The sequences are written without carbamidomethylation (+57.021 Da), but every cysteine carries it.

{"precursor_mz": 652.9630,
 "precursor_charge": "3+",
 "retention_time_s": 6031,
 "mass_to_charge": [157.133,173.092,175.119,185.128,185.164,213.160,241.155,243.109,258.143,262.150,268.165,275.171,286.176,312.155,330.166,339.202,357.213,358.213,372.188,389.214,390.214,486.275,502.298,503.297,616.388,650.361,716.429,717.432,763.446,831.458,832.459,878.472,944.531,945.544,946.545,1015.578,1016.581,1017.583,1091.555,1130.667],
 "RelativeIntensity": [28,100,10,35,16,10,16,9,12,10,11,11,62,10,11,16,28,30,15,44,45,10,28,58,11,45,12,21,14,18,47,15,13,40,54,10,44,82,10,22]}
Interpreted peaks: y4 503.297; y3 390.214; y5 650.361; y7 878.472; y6 763.446; y2 262.150; y1 175.119
Call: FADQGEAEACDLFLQSR (confidence 90%)
Precursor error: -0.6 ppm | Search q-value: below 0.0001 | Source protein: Histidinol-phosphate aminotransferase (hisC, Q5LNM6) | Location: 304-320 | Organism: Ruegeria pomeroyi | Residues whose order the peaks leave open: F1-C10

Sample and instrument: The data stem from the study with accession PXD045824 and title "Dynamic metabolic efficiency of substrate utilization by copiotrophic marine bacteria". Species in the dataset: Alteromonas macleodii and Ruegeria pomeroyi DSS-3. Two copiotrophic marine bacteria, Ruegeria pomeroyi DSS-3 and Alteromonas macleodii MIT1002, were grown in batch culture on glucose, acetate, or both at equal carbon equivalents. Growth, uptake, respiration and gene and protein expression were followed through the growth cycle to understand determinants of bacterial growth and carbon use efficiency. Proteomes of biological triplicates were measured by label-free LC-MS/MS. Conditions of this sample: strain: DSS-3; material: cells; medium: acetate. Protease used: trypsin. Acquisition instrument: Orbitrap Fusion.